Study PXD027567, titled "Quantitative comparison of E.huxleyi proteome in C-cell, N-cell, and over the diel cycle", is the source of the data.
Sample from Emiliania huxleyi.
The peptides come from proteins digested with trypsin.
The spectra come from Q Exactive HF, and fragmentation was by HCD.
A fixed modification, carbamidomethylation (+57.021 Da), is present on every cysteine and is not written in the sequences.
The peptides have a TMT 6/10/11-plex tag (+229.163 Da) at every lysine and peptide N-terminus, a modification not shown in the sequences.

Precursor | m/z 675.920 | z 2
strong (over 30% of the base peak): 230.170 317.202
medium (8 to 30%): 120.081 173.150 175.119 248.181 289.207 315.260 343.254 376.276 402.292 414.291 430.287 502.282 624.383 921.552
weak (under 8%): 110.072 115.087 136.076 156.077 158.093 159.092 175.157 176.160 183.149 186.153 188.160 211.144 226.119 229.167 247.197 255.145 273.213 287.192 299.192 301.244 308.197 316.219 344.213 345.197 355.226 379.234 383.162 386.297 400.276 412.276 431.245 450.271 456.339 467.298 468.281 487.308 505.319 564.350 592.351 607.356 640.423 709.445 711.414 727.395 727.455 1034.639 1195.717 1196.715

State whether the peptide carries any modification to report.
No, none.

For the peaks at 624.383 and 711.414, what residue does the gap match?
For a gap of 87.031, the match is serine (S), with residue mass 87.032.

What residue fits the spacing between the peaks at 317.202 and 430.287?
Observed 113.085, residue mass 113.084, matched to leucine or isoleucine (L/I).

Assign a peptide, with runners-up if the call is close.
SLPLSPPLAAR
How sure: 0.99

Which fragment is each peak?
158.093 y1-NH3; 175.119 y1; 230.170 tag ion; 289.207 a1; 308.197 internal PPL; 317.202 b1; 379.234 internal PPLA; 402.292 a2; 412.276 b2-H2O; 430.287 b2; 450.271 internal PPLAA; 607.356 y6-NH3; 624.383 y6; 640.423 b4; 709.445 b5-H2O; 711.414 y7; 727.455 b5; 1034.639 b8

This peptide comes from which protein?
Glucokinase (EMIHUDRAFT_464599, R1BWK2), residues 372 to 382.

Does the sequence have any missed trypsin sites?
The peptide contains none.

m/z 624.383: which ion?
mz=624.383; ion=y6; description=the last 6 residues (PPLAAR), charge 1+

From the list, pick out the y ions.
y1, y6 and y7.